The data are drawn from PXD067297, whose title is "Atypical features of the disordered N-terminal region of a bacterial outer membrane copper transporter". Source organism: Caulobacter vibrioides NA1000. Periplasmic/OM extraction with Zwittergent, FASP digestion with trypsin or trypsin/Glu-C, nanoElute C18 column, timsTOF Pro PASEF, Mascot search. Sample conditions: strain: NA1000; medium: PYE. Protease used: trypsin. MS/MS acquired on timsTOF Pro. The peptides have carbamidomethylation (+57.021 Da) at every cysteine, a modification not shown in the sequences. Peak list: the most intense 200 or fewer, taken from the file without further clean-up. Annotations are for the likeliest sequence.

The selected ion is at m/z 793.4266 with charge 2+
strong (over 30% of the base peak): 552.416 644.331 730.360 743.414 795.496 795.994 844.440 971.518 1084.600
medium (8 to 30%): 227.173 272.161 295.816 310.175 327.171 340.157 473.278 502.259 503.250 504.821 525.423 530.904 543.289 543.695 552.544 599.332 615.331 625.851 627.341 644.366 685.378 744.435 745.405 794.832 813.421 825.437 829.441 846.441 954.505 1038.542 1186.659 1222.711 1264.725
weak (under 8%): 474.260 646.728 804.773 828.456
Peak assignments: 543.289 (y5) | 644.331 (y6) | 743.414 (y7) | 971.518 (y9) | 1084.600 (y10) | 272.161 (b3) | 502.259 (b5) | 615.331 (b6) | 730.360 (b7) | 954.505 (y9-NH3) | 825.437 (b8-H2O)
Putative peptide: SAIETLDLVTEPAAR
Certainty: 99%
Mods: none
Theoretical neutral mass: 1584.8359 Da
Intensity explained: 33%
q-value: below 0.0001
From protein: histidine kinase (chvG, A0A0H3C4S8)
Taxon: Caulobacter vibrioides
Observed mass: 1584.839 Da
Order taken from the database: S1-I3, E4-T5, E11-R15